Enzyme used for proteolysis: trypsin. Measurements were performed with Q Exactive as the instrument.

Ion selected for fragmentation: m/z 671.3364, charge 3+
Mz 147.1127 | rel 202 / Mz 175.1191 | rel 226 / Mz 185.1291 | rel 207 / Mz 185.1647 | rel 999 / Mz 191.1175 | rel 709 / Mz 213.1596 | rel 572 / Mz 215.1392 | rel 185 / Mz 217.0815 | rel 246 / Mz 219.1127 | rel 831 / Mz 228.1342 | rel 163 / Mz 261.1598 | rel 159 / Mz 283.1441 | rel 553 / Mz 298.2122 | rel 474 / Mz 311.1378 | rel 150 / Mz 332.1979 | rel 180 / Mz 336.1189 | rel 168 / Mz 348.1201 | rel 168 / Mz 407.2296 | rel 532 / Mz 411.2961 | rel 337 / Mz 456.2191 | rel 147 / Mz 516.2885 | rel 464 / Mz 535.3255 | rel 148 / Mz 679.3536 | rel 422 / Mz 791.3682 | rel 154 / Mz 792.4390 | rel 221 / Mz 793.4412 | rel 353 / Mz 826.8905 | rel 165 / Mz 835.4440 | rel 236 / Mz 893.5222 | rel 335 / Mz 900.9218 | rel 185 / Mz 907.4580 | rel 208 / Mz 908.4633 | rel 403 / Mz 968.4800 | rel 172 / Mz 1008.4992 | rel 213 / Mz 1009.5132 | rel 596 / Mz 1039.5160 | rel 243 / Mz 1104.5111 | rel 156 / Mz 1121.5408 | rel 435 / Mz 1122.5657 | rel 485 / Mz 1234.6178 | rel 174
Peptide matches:
#1 VLFAMSELGNDWNKPYK | 99%
Mods: none; Molecular formula: C93H138N22O26S; Theoretical neutral mass: 2010.9873 Da; Error: +0.0 ppm; Intensity explained: 32%; Backbone bonds with an ion: 9 of 16; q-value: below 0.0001; Neutral mass: 2010.987 Da
Labelled peaks: 147.1127 is y1+, 185.1647 is a2+, 213.1596 is b2+, 332.1979 is int(LFA), 348.1201 is int(MSE), 407.2296 is y3+, 535.3255 is y4+, 791.3682 is y13++, 826.8905 is y14++, 835.4440 is y6+, 1104.5111 is y9-NH3+, 1121.5408 is y9+, 1234.6178 is y10+